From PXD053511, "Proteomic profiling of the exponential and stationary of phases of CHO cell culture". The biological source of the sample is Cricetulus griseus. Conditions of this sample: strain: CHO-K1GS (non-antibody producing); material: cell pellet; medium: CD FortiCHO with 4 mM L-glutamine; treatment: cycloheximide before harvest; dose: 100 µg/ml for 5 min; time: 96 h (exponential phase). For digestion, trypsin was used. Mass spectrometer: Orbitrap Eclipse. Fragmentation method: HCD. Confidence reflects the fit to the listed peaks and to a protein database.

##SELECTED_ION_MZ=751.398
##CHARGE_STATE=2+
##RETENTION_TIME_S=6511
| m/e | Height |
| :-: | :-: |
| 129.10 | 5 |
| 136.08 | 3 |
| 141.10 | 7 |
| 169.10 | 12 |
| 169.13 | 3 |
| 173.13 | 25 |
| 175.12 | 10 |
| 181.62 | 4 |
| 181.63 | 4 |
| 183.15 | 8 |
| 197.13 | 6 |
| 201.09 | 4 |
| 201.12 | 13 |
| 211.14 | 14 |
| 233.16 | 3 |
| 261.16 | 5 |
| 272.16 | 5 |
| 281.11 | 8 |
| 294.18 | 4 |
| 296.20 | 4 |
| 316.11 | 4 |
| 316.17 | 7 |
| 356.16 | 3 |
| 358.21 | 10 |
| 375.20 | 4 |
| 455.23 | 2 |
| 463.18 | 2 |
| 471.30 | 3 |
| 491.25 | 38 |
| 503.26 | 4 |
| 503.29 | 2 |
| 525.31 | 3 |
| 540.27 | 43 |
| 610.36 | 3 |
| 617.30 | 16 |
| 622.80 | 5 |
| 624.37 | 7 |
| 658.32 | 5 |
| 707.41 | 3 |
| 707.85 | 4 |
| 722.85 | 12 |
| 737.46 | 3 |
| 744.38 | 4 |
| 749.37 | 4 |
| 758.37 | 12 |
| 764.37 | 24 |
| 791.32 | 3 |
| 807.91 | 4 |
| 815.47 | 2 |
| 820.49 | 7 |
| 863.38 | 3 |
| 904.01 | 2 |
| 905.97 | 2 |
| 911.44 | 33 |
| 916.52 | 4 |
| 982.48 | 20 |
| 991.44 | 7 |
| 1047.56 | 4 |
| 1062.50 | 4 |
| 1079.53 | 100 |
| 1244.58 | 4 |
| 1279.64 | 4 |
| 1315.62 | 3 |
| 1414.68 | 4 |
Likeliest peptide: (-17.03)-QFPVMTQAISQIR
Confidence in the match: highly likely, 90%
Chemical formula: C67H108N18O19S; Intensity explained: 8%; Bond coverage: 6 of 12; Neutral mass: 1500.781 Da
Ion assignments: 982.48 = b9-NH3+ | 175.12 = y1+ | 916.52 = y8+ | 1047.56 = y9+ | 356.16 = b3+ | 815.47 = y7+ | 455.23 = b4+ | 503.29 = y4+
Probable co-eluting peptide: SLAEDFAEQPIKDAVITVPAFFNQAER, charge 4, m/z 752.39; its peaks: 201.12 = b2+ | 272.16 = b3+ | 375.20 = y3+ | 503.26 = y4+ | 617.30 = y5+ | 764.37 = y6+ | 863.38 = b8+ | 911.44 = y7+ | 991.44 = b9+ | 1079.53 = y9+ | 1279.64 = y11+